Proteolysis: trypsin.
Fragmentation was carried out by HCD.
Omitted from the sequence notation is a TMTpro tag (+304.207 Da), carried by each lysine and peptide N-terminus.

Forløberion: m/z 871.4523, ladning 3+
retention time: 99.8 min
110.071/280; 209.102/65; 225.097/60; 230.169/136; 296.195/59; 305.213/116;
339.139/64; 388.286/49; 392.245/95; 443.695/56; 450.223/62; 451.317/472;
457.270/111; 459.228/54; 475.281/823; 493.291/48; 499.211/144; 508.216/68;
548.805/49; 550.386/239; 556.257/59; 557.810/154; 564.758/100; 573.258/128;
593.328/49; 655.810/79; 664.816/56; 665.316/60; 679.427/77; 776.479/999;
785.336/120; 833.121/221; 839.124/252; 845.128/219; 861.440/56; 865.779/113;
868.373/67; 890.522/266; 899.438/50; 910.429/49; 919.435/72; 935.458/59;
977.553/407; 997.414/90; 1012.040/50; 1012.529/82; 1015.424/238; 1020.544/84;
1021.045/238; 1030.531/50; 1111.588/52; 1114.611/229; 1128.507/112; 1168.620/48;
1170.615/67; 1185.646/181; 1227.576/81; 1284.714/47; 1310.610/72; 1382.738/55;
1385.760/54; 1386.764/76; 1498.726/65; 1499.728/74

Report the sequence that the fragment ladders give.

Precursor m/z 871.4523, charge 3+, neutral mass 2611.335 Da.

y fragments, read from the C-terminus, starting with one water and one proton (19.018):
y1 451.317: +432.299 = K(+304.21)
y2 550.386: +99.069 = V
y3 679.427: +129.041 = E
y4 776.479: +97.052 = P
y5 890.522: +114.043 = N
y6 977.553: +87.031 = S
y7 1114.611: +137.058 = H
y8 1185.646: +71.035 = A
y9 1284.714: +99.068 = V
y10 1385.760: +101.046 = T
What is left from the last y ion to MH+: 1226.58 = a gap that this step does not resolve

From a start of one proton (1.007), the b ions read from the N-terminal end:
b1 392.245: +391.238 = S with the terminal +304.21
b2 573.258: +181.013 = T(+79.97)
b4 785.336: +212.078 = perhaps D + P (order unknown)
b6 1015.424: +230.088 = perhaps E + T (order unknown)
b7 1128.507: +113.083 = L/I
b8 1227.576: +99.069 = V
b? 1498.726: +271.150 = a gap that this step does not resolve

Partial sequence: ST[Phospho][212.078][230.088]LVTVAHSNPEVK. Read L as L or I.

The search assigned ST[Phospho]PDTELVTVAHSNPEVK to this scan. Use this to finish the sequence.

PD accounts for the 212.078 gap (calc. 212.080).
TE accounts for the 230.088 gap (calc. 230.090).
Its calculated mass is 2611.339 Da, and the precursor gives 2611.335.

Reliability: very likely, 95%
What each peak is:
451.317 y1
550.386 y2
679.427 y3
776.479 y4
890.522 y5
977.553 y6
1114.611 y7
557.810 y7²⁺
1185.646 y8
593.328 y8²⁺
1284.714 y9
1385.760 y10
1020.544 y16²⁺
392.245 b1
573.258 b2
785.336 b4
1015.424 b6
1128.507 b7
1227.576 b8
1498.726 b11
548.805 y7-H2O²⁺
1168.620 y8-NH3
1012.040 y16-NH3²⁺
475.281 b2-H3PO4
868.373 b5-H2O
997.414 b6-H2O
1030.531 b7-H3PO4
1310.610 b9-H2O
865.779 parent-NH3³⁺
209.102 int(AH)
225.097 int(HS)
339.139 int(HSN)
556.257 int(PDTEL)
110.071 Imm-H
305.213 whole tag
1386.764 y10 iso1
1499.728 b11 iso1